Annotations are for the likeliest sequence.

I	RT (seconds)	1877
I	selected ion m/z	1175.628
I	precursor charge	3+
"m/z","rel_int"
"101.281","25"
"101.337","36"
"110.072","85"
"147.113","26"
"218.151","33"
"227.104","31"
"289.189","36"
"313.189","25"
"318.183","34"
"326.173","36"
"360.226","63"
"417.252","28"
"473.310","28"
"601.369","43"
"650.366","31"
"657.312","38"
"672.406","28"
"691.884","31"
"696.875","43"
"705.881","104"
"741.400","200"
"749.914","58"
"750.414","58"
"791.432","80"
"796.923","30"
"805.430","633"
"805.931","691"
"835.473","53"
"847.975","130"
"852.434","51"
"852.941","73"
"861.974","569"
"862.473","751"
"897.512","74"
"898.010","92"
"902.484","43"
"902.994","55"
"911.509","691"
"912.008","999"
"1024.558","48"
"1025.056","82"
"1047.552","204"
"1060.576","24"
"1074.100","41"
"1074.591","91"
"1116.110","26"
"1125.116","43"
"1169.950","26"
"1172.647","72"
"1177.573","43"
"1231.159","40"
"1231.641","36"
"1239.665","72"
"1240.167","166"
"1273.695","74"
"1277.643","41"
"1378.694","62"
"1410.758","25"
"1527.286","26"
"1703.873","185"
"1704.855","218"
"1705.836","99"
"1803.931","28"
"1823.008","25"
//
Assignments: 147.113 y1+, 218.151 y2+, 289.189 y3+, 360.226 y4+, 473.310 y5+, 601.369 y7+, 672.406 y8+, 835.473 y9+, 1047.552 y11+, 1277.643 y13+, 1378.694 y14+, 852.434 y17++, 318.183 b3+, 417.252 b4+, 1172.647 b11+, 1273.695 b12+, 1410.758 b13+, 705.881 b13++, 741.400 b14++, 805.430 b15++, 861.974 b16++, 911.509 b17++, 1024.558 b19++, 1239.665 b23++, 696.875 b13-H2O++, 796.923 b15-NH3++, 902.994 b17-NH3++, 1116.110 b21-NH3++, 1169.950 prec-NH3+++, 227.104 internal PE, 313.189 internal AQI, 326.173 internal VPE, 657.312 internal PEVTTE, 110.072 immonium H, 805.931 b15++ M+1, 852.941 y17++ M+1, 862.473 b16++ M+1, 912.008 b17++ M+1, 1025.056 b19++ M+1, 1240.167 b23++ M+1
Peptide call: AVFVVDRNGTITHAQIVPEVTTEPDYAGAIAAAK
Confidence in the match: near certain
Modified residues: none; Molecular formula: C157H250N42O50; Theoretical neutral mass: 3523.8311 Da; Share of listed intensity explained: 80%; Backbone bonds with an ion: 21 of 33; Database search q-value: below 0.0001; Taxon: Nitratidesulfovibrio vulgaris; Precursor neutral mass: 3523.862 Da; Order not fixed by the main ion series: A1-F3, V5-I11, P18-E19, T22-E23, P24-D25, G28-A29

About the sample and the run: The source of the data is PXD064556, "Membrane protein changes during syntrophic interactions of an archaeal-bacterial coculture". The study covers Nitratidesulfovibrio vulgaris str. Hildenborough and Methanococcus maripaludis S2. Conditions of this sample: material: whole cells; medium: CCMA medium, anaerobic, 37 °C; time: stationary phase. The digestion used trypsin. Data were collected with HCD fragmentation on Orbitrap Exploris 480.